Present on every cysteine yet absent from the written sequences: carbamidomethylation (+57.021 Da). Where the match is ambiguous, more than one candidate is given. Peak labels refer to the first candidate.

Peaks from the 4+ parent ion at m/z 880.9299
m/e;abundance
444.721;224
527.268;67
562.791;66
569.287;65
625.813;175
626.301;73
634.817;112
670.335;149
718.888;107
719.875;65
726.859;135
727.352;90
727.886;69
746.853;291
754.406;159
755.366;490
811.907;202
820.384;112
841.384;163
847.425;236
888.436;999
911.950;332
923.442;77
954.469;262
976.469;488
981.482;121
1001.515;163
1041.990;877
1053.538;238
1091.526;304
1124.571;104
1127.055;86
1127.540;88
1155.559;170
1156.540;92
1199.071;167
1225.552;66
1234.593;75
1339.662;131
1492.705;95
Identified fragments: 527.268 b9++, 562.791 b10++, 569.287 y9++, 625.813 b12-H2O++, 626.301 b12-NH3++, 634.817 b12++, 670.335 b13++, 719.875 b14++, 726.859 y11++, 746.853 y12-NH3++, 755.366 y12++, 811.907 y13++, 841.384 b7+, 847.425 y14++, 911.950 y15++, 954.469 b8+, 976.469 y16++, 981.482 y8+, 1041.990 y17++, 1053.538 b9+, 1091.526 y18++, 1124.571 b10+, 1127.055 y19++, 1155.559 y20++, 1199.071 y21++, 1234.593 y22++, 1339.662 b13+, 1492.705 y12-NH3+
Best match: IDQFHEALVASGAVMEEALGWERPAYFVNDR
Estimated probability: 0.99
Calculated mass: 3519.6881 Da; Bonds covered: 16 of 30; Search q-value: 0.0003; Protein match: Sarcosine dehydrogenase (PSYICH_LOCUS4877, A0A9P0GBV2)

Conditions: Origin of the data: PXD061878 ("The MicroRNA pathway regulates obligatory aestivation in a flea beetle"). Species of origin: Psylliodes chrysocephalus. The digesting enzyme was trypsin. The spectra come from Q Exactive, and fragmentation was by HCD.